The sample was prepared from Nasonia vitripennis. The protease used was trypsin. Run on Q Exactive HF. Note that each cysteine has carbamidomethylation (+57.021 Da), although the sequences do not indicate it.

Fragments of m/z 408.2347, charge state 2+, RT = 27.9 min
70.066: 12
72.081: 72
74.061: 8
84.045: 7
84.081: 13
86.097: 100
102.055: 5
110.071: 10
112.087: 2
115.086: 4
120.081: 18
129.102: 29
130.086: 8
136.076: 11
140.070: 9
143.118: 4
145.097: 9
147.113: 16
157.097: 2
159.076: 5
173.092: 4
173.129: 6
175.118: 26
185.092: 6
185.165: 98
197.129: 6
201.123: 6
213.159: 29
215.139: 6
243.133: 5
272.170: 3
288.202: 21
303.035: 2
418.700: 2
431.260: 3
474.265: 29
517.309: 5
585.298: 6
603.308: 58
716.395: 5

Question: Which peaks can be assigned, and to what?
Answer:
m/z 175.118: y1
m/z 288.202: y2
m/z 474.265: y4
m/z 603.308: y5
m/z 716.395: y6
m/z 213.159: b2
m/z 585.298: y5-H2O
m/z 185.165: a2
m/z 215.139: int(LE-CO)
m/z 243.133: int(LE)
m/z 72.081: immonium V
m/z 84.045: immonium E-H2O
m/z 86.097: immonium L/I
m/z 102.055: immonium E
m/z 112.087: immonium R-NH3

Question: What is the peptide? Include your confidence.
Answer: VLEGEIR 99%